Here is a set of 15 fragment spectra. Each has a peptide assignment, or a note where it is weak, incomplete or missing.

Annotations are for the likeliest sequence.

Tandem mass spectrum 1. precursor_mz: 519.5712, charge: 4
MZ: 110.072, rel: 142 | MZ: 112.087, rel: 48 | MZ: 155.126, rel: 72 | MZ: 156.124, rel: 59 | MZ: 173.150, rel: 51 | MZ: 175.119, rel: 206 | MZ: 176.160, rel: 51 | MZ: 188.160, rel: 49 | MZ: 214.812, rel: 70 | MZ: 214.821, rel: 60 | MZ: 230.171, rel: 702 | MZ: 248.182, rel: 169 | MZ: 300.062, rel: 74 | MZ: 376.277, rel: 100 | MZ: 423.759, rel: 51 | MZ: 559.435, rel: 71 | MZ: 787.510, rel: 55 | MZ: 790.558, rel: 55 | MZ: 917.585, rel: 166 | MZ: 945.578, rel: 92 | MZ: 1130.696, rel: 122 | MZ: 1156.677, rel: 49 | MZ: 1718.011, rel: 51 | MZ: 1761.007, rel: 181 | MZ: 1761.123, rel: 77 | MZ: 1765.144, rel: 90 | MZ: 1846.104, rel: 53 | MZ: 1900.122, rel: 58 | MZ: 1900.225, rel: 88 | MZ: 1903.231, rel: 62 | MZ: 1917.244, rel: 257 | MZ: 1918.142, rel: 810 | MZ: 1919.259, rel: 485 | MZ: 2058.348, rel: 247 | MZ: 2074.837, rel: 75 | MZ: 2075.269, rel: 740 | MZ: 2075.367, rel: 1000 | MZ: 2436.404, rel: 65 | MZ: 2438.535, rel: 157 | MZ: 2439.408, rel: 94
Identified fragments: y1 376.277 | y3 790.558 | y6 1130.696 | b3 787.510 | b5 945.578 | b7 1156.677 | a1 559.435 | a5 917.585 | prec 2075.269 | tag ion 230.171
Match: [TMT6plex]-K[TMT6plex]AEGTPNQ[Deamidated]GK[TMT6plex]K[TMT6plex], uncertain, 40%; or [TMT6plex]-K[TMT6plex]AEGTPN[Deamidated]QGK[TMT6plex]K[TMT6plex], outside chance, 35%
The site of the modification is ambiguous.

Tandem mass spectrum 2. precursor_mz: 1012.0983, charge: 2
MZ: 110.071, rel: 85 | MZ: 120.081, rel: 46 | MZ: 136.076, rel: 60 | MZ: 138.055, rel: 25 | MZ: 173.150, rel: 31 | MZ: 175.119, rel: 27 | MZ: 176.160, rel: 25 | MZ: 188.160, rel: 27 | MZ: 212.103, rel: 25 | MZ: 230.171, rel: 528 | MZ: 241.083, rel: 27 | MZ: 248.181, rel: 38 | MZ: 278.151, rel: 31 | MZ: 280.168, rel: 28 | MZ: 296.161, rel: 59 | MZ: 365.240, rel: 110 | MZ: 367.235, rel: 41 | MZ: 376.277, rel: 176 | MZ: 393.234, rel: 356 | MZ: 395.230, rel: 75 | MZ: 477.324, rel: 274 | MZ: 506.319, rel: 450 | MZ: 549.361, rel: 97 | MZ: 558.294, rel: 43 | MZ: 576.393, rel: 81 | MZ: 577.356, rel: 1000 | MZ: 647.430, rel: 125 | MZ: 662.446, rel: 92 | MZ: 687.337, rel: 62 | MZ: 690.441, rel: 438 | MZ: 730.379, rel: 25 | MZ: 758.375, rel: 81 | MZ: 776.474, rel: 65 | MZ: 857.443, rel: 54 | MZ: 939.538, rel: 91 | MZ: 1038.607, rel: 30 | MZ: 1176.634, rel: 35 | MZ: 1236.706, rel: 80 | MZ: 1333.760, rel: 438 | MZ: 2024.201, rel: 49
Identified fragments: y1 376.277 | y2 477.324 | y3 576.393 | y4 647.430 | y5 776.474 | y6 939.538 | y7 1038.607 | y9 1236.706 | y10 1333.760 | b1 393.234 | b2 506.319 | b3 577.356 | b4 690.441 | a1 365.240 | a3 549.361 | a4 662.446 | internal-PPT-H2O 278.151 | internal-PPT 296.161 | internal-PPTV 395.230 | internal-PPTVY 558.294 | internal-PPTVYE 687.337 | imm. Y 136.076 | tag ion 230.171
Match: [TMT6plex]-YLALPPTVYEAVTK[TMT6plex], secure, 99%

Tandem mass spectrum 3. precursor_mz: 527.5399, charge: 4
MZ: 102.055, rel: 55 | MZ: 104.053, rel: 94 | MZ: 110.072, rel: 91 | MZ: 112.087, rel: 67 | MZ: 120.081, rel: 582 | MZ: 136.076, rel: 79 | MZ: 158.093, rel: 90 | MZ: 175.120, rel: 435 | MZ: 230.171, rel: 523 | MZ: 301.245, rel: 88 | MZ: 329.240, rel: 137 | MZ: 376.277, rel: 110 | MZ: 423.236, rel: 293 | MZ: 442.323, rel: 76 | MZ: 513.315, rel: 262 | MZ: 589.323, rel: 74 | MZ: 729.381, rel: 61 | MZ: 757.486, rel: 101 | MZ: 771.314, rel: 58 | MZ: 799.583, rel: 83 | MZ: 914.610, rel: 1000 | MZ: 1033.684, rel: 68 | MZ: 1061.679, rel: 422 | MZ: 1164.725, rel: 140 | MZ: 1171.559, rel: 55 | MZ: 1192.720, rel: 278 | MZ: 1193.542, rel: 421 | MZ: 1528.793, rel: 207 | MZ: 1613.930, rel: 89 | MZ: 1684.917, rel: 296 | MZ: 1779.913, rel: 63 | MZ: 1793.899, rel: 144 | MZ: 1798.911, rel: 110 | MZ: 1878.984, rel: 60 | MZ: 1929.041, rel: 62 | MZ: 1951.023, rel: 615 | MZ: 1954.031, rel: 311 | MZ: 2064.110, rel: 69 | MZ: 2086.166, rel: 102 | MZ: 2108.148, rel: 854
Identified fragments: y1 175.120 | y3 423.236 | y10 1193.542 | b1 329.240 | b2 442.323 | b3 799.583 | b4 914.610 | b5 1061.679 | b6 1192.720 | b11 1684.917 | y1-NH3 158.093 | a1 301.245 | a5 1033.684 | a6 1164.725 | imm. M 104.053 | imm. R-NH3 112.087 | imm. F 120.081 | tag ion 230.171
Match: [TMT6plex]-VIK[TMT6plex]DFMIQGGDFTR plus a sodium ion in place of a proton (+21.982 Da), site not determined, probable, 90%

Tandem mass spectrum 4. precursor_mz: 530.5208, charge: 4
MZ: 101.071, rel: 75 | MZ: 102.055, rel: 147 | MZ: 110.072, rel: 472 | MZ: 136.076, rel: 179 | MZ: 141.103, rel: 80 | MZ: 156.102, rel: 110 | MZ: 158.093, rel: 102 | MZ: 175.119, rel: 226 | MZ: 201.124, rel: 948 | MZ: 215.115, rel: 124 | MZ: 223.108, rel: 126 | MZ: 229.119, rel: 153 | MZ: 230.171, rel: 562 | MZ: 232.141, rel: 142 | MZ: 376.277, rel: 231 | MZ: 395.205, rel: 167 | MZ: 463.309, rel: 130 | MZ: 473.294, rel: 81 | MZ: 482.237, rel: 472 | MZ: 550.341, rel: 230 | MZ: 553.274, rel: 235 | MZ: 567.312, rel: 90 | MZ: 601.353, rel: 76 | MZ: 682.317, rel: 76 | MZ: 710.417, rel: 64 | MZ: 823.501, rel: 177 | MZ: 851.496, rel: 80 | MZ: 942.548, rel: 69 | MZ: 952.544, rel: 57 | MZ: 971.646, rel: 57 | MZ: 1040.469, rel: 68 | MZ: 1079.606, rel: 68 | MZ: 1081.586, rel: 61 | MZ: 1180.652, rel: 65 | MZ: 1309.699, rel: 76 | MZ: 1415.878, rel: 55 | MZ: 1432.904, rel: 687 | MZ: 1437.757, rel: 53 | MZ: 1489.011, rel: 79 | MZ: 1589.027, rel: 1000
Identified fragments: y1 175.119 | y2 232.141 | y3 395.205 | y4 482.237 | y5 553.274 | y6 682.317 | y9 1040.469 | b2 229.119 | b6 942.548 | b7 1079.606 | b8 1180.652 | b9 1309.699 | b10 1437.757 | y1-NH3 158.093 | y2-NH3 215.115 | a2 201.124 | internal-DK[TMT6plex] 473.294 | internal-DK[TMT6plex]Q 601.353 | imm. Q 101.071 | imm. E 102.055 | imm. H 110.072 | imm. Y 136.076 | tag ion 230.171
Match: DIIDK[TMT6plex]QHTEQEASYGR, secure, 99%

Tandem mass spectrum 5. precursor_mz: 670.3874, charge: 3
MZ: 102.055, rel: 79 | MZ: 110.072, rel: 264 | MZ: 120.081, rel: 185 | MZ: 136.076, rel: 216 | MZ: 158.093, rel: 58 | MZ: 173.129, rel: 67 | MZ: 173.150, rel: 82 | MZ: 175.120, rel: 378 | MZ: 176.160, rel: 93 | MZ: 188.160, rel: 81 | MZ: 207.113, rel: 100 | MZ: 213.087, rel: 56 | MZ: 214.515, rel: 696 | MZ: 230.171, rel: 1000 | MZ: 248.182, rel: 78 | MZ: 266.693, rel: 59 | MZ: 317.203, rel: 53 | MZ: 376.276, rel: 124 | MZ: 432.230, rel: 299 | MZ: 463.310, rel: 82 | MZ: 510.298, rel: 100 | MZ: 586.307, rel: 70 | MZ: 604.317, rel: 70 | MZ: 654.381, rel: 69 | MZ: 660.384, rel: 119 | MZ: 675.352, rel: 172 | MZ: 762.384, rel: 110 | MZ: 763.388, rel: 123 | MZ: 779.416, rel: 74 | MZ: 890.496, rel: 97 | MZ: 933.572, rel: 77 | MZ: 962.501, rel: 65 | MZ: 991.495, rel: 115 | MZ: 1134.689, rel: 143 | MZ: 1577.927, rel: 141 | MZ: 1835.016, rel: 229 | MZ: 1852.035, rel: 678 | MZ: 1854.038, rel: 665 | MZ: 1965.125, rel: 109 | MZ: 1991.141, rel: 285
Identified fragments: y1 175.120 | y2++ 266.693 | y6 933.572 | b1 317.203 | b2 432.230 | b4 604.317 | b5 675.352 | b6 762.384 | b8 962.501 | y1-NH3 158.093 | b4-H2O 586.307 | tag ion 230.171 | b6 isotope 763.388
Match: [TMT6plex]-SDATASISLSSNLK[TMT6plex]R picked at isotope +1, secure, 99%

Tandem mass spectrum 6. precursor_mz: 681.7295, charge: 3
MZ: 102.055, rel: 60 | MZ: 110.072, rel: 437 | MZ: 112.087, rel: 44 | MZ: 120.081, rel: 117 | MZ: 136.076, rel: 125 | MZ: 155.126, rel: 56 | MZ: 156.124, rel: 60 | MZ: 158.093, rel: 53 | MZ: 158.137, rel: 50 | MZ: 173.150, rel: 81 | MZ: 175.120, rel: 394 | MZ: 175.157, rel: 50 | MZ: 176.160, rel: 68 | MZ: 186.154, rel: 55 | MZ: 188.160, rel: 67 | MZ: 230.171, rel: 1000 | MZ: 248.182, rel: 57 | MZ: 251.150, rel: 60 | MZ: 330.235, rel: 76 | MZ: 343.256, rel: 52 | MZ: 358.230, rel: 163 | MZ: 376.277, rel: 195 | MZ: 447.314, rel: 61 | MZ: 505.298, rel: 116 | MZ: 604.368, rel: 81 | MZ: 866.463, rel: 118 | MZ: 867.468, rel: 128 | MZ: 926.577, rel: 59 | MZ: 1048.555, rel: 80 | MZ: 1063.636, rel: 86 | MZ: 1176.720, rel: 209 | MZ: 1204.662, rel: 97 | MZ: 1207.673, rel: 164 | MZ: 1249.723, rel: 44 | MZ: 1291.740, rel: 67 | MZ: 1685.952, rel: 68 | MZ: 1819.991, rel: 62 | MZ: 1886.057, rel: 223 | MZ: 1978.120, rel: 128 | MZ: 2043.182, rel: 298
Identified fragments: y1 175.120 | y6 926.577 | y7 1063.636 | y8 1176.720 | y9 1291.740 | b1 358.230 | b2 505.298 | b3 604.368 | b5 866.463 | y1-NH3 158.093 | a1 330.235 | imm. H 110.072 | imm. R-NH3 112.087 | imm. F 120.081 | tag ion 230.171 | b5 isotope 867.468
Match: [TMT6plex]-QFVFDLHSGK[TMT6plex]LHR picked at isotope +1, secure, 99%

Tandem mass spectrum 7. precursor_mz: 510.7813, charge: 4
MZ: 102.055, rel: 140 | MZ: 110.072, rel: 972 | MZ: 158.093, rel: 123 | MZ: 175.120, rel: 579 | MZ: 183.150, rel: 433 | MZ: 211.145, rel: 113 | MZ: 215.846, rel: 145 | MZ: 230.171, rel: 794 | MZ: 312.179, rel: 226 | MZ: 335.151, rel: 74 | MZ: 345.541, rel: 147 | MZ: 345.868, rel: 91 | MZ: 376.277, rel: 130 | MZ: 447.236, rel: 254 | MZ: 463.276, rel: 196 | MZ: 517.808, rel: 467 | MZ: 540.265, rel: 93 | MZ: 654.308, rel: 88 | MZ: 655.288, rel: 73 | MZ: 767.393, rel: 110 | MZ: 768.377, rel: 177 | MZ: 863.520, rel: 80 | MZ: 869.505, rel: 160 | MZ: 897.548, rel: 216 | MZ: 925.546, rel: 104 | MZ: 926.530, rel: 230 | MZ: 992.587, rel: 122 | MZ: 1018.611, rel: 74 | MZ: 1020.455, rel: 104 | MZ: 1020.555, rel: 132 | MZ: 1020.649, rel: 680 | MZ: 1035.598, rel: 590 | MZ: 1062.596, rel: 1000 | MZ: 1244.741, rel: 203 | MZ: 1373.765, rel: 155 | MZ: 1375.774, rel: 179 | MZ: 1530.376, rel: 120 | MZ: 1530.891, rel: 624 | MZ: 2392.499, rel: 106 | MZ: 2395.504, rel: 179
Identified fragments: y1 175.120 | y2 312.179 | y4 540.265 | y5 654.308 | y6 767.393 | b6 869.505 | b7 926.530 | y1-NH3 158.093 | prec++ 1020.555 | imm. H 110.072 | tag ion 230.171
Match: [TMT6plex]-SRPLAN[Deamidated]GHPILNNNHR, uncertain, 45%; or [TMT6plex]-SRPLANGHPILN[Deamidated]NNHR, outside chance, 35%
The site of the modification is ambiguous.

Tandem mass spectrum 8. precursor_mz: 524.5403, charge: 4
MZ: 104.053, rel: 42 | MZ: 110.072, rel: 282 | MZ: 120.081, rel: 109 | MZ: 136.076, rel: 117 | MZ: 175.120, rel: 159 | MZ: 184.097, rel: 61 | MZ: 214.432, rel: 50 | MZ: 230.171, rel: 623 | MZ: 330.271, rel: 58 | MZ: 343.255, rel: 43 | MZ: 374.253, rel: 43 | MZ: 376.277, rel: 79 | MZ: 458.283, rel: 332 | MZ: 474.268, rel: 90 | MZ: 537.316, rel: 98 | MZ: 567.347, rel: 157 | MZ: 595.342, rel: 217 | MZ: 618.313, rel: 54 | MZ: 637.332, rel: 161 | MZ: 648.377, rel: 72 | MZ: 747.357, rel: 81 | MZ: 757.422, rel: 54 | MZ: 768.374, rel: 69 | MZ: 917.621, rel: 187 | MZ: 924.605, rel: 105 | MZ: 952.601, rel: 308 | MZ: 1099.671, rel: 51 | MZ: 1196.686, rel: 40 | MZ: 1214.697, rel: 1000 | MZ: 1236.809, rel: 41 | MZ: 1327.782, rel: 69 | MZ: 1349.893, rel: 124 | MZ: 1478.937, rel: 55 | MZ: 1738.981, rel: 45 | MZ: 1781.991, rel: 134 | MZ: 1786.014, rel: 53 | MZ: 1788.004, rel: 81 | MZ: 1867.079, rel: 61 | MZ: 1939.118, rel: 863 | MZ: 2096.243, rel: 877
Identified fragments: y1 175.120 | y3 474.268 | y4 637.332 | y5 768.374 | b1 343.255 | b2 458.283 | b3 595.342 | b4 952.601 | b5 1099.671 | b6 1214.697 | b7 1327.782 | b6-H2O 1196.686 | a3 567.347 | a4 924.605 | internal-DHK[TMT6plex]F 757.422 | imm. M 104.053 | imm. H 110.072 | imm. F 120.081 | imm. Y 136.076 | tag ion 230.171
Match: [TMT6plex]-LDHK[TMT6plex]FDLMYAK[Succinyl]R, probable, 85%

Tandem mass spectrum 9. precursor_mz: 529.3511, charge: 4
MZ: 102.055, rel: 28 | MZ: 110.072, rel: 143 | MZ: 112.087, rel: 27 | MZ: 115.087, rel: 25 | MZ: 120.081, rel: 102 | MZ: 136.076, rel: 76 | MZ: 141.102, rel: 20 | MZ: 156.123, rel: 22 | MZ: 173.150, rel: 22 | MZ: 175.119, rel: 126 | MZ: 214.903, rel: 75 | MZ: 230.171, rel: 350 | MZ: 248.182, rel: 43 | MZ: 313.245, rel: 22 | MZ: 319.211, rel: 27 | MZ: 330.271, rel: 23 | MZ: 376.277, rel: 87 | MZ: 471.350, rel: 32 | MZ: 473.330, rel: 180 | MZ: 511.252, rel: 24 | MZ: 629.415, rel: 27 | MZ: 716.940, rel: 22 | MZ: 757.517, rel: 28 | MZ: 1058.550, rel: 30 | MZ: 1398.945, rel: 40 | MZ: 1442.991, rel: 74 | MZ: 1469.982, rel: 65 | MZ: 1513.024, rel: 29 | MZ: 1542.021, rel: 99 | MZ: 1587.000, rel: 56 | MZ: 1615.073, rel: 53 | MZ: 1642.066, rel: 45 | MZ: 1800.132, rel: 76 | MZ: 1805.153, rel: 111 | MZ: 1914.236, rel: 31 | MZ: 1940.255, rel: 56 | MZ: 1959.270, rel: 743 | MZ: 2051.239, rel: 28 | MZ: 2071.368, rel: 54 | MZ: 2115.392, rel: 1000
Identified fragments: y1 376.277 | y2 473.330 | b7 1398.945 | b8 1469.982 | b10 1642.066 | a1 330.271 | tag ion 230.171
Match: K[TMT6plex]PK[TMT6plex]K[TMT6plex]ATGAATPK[TMT6plex], uncertain, 50%; or [TMT6plex]-KPK[TMT6plex]K[TMT6plex]ATGAATPK[TMT6plex], outside chance, 25%
The site of the modification is ambiguous.

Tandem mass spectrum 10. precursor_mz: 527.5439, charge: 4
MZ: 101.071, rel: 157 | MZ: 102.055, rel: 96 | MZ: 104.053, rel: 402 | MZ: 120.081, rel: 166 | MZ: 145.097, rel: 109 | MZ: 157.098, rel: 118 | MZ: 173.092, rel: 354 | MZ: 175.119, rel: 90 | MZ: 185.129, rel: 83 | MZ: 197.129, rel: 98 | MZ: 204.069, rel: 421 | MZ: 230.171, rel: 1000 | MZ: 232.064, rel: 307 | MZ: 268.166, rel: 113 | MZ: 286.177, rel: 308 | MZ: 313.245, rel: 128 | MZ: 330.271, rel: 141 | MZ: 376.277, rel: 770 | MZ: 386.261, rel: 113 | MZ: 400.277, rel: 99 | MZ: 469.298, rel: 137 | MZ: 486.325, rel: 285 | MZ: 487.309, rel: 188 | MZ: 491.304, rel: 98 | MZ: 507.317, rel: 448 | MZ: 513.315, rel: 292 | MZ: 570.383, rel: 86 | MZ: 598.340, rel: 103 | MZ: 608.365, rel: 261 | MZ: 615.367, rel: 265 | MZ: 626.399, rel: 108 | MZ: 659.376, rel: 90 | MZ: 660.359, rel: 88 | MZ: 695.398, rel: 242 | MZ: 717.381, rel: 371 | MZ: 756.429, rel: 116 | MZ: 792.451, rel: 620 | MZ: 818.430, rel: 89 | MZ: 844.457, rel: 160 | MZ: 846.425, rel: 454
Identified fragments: y1 376.277 | y2 507.317 | y3 608.365 | y4 695.398 | y5 792.451 | b3 717.381 | b4 846.425 | a4 818.430 | internal-ITA-H2O 268.166 | internal-ITA 286.177 | imm. Q 101.071 | imm. E 102.055 | imm. M 104.053 | tag ion 230.171
Match: [TMT6plex]-MQK[Succinyl]EITALAPSTMK[TMT6plex], probable, 90%

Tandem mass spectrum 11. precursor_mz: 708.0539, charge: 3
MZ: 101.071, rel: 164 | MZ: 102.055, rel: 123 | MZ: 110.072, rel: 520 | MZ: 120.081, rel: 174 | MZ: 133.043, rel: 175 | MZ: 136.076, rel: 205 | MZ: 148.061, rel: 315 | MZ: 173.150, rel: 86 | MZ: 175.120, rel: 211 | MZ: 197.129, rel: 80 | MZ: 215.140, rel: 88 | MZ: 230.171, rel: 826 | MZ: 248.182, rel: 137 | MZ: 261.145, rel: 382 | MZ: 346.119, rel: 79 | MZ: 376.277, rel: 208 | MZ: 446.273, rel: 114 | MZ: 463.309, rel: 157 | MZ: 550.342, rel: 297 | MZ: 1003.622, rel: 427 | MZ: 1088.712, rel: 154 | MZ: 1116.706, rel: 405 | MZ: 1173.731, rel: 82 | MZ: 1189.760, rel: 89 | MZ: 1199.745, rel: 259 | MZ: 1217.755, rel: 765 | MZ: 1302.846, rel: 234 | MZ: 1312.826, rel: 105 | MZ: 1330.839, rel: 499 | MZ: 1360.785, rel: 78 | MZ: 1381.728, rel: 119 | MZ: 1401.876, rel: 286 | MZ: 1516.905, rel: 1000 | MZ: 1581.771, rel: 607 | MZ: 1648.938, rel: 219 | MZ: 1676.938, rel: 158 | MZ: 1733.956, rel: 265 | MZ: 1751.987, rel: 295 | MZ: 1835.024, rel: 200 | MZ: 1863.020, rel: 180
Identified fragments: y1 148.061 | y2 261.145 | b4 1003.622 | b5 1116.706 | b6 1217.755 | b7 1330.839 | b8 1401.876 | b9 1516.905 | b10 1676.938 | b11 1733.956 | b5-NH3++ 550.342 | b6-H2O 1199.745 | b7-H2O 1312.826 | a5 1088.712 | a6 1189.760 | a7 1302.846 | a10 1648.938 | internal-IT-H2O 197.129 | internal-IT 215.140 | internal-C[Carbamidomethyl]GQ 346.119 | imm. Q 101.071 | imm. E 102.055 | imm. C(cam) 133.043 | tag ion 230.171
Match: [TMT6plex]-TSK[Succinyl]K[TMT6plex]ITIADC[Carbamidomethyl]GQLE, probable, 90%

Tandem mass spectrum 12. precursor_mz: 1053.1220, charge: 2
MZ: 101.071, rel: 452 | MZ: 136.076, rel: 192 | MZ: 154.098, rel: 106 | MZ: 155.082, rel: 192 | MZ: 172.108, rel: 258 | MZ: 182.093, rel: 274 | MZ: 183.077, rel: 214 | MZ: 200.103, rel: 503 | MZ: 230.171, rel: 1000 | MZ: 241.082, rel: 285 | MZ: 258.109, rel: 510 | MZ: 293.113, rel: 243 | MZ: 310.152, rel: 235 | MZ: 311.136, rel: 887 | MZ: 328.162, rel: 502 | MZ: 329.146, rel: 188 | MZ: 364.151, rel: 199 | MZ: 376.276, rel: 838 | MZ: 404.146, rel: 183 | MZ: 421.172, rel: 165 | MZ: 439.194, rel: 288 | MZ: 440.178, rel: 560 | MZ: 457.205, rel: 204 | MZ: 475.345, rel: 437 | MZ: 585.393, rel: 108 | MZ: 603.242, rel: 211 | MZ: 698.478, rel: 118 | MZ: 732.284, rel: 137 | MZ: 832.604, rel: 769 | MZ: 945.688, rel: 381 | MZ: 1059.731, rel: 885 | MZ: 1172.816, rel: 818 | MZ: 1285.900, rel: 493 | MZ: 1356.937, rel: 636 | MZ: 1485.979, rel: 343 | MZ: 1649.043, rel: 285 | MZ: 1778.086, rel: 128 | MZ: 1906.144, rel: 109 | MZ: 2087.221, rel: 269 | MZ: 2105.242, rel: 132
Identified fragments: y1 376.276 | y2 475.345 | y3 832.604 | y4 945.688 | y5 1059.731 | y6 1172.816 | y7 1285.900 | y8 1356.937 | y9 1485.979 | y10 1649.043 | y11 1778.086 | y12 1906.144 | b2 200.103 | b3 328.162 | b4 457.205 | b2-H2O 182.093 | b2-NH3 183.077 | b3-H2O 310.152 | b3-NH3 311.136 | b4-H2O 439.194 | b4-NH3 440.178 | b5-NH3 603.242 | b6-NH3 732.284 | a1 101.071 | a2 172.108 | prec 2105.242 | internal-QE 258.109 | internal-EY 293.113 | internal-AQE 329.146 | internal-YEA 364.151 | internal-QEY 421.172 | internal-NIK[TMT6plex] 585.393 | internal-LNIK[TMT6plex] 698.478 | imm. Y 136.076 | tag ion 230.171
Match: QAQEYEALLNIK[TMT6plex]VK[TMT6plex], secure, 99%

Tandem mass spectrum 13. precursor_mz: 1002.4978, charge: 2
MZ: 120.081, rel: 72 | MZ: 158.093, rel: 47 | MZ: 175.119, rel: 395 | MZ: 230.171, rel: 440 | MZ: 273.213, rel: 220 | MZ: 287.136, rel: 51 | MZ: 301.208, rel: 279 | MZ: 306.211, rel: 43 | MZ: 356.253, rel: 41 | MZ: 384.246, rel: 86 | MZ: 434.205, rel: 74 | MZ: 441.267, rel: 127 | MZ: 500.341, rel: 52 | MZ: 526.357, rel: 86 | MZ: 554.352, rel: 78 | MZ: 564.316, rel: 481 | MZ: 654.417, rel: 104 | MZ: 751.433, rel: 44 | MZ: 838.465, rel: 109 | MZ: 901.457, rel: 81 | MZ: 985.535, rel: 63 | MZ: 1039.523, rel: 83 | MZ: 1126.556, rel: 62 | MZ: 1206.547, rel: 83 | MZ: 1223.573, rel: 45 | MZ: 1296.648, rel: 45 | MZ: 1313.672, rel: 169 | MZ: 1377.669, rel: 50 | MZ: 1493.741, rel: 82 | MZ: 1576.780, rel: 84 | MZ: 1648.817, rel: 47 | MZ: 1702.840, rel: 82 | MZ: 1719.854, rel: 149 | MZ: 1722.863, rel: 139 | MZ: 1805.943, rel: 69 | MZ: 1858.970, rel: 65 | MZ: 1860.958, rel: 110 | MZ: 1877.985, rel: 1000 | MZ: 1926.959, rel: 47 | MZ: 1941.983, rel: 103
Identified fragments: y1 175.119 | y4 564.316 | b1 301.208 | y1-NH3 158.093 | y2-NH3 287.136 | y3-NH3 434.205 | a1 273.213 | imm. F 120.081 | tag ion 230.171
Match: [TMT6plex]-AMGIM[Oxidation]NSFLNDIFER picked at isotope +1, uncertain, 40%; or [TMT6plex]-AM[Oxidation]GIMNSFLNDIFER picked at isotope +1, outside chance, 15%
The site of the modification is ambiguous.

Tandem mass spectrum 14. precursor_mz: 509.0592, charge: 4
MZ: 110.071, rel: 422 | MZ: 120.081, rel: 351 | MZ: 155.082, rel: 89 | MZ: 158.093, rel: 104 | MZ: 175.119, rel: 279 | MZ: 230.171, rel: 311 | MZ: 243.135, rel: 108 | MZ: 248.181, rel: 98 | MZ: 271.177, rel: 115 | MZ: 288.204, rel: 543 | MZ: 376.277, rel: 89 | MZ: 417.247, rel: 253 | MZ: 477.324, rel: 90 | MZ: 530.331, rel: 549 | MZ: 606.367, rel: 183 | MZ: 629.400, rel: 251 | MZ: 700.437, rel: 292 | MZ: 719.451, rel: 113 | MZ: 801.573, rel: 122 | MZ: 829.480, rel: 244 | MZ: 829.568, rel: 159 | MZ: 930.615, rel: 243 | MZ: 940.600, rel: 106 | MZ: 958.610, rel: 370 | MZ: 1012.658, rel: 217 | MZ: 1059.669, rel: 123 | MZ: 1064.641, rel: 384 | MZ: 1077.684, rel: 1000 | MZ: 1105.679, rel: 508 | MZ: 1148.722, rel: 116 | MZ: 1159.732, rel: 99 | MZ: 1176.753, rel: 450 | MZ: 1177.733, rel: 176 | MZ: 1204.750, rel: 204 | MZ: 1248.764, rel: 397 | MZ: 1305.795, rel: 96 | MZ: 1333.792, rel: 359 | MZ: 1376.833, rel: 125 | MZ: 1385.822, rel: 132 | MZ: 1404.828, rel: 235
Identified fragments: y1 175.119 | y2 288.204 | y3 417.247 | y4 530.331 | y5 629.400 | y6 700.437 | y7 829.480 | b4 829.568 | b5 958.610 | b6 1105.679 | b7 1204.750 | b8 1333.792 | b9 1404.828 | y1-NH3 158.093 | y2-NH3 271.177 | b5-H2O 940.600 | a4 801.573 | a5 930.615 | a6 1077.684 | a7 1176.753 | a8 1305.795 | a9 1376.833 | internal-LE 243.135 | imm. F 120.081 | tag ion 230.171
Match: K[TMT6plex]GGK[TMT6plex]EFVEAVLELR, probable, 95%

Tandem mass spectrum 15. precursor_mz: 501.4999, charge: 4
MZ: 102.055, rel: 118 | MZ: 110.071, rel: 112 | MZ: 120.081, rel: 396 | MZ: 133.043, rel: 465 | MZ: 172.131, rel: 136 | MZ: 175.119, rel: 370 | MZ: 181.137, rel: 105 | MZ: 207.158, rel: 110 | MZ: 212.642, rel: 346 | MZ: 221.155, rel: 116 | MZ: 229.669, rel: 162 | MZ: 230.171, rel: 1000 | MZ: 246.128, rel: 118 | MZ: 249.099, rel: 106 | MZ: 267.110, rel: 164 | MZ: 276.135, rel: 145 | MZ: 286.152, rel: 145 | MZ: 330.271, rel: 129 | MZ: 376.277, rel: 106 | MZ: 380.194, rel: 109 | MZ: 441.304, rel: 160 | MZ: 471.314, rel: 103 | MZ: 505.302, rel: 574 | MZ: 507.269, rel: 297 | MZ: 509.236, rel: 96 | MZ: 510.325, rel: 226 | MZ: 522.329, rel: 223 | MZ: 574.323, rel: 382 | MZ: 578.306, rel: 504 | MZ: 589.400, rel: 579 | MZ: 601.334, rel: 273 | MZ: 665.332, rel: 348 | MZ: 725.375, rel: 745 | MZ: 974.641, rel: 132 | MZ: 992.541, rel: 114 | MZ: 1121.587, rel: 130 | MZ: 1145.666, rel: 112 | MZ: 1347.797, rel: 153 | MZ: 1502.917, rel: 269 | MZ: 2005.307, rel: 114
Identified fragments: y1 175.119 | y6 992.541 | y7 1121.587 | b2 267.110 | b3 380.194 | b4 509.236 | y2-H2O 286.152 | b2-H2O 249.099 | a1 102.055 | imm. H 110.071 | tag ion 230.171
Match: EHLEMELEK[TMT6plex]AEMER, probable, 90%

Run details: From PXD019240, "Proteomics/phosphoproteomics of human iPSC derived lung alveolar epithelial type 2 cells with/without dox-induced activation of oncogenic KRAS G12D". The biological material was derived from Homo sapiens. The sample was digested using trypsin. Analysis was carried out on Q Exactive HF-X. Processing: isotope clusters collapsed and converted to charge 1; other peaks left as measured.